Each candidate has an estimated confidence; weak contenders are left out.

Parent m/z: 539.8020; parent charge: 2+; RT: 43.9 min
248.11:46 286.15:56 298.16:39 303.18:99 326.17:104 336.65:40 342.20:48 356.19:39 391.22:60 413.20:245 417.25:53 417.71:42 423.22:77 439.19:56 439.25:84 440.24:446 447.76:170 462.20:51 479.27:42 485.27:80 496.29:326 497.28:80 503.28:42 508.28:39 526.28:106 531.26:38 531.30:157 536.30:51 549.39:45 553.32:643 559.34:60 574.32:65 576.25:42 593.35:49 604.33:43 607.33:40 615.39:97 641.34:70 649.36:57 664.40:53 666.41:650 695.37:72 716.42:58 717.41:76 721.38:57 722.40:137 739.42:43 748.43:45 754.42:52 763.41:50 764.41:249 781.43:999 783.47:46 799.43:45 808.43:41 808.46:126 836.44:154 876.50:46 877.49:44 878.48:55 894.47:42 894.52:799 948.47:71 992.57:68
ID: SPLDLLHQR 0.65; alternatively SPIDLLHQR 0.35
Observed mass: 1077.589 Da
Explained peaks, assuming the first: 286.15 is y2-NH3, 303.18 is y2, 326.17 is internal PLD, 342.20 is internal LDL, 391.22 is y6²⁺, 413.20 is b4, 423.22 is y3-NH3, 439.25 is y7-NH3²⁺, 440.24 is y3, 447.76 is y7²⁺, 496.29 is y8²⁺, 508.28 is b5-H2O, 526.28 is b5, 531.30 is precursor-NH3²⁺, 536.30 is y4-NH3, 553.32 is y4, 666.41 is y5, 763.41 is y6-H2O, 764.41 is y6-NH3, 781.43 is y6, 876.50 is y7-H2O, 877.49 is y7-NH3, 894.52 is y7

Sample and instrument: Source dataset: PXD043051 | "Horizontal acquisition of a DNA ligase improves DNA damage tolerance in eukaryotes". Material from Adineta vaga was analysed. Sample conditions: material: whole animal soluble protein extract. The proteins were cleaved with trypsin. Instrument: timsTOF Pro.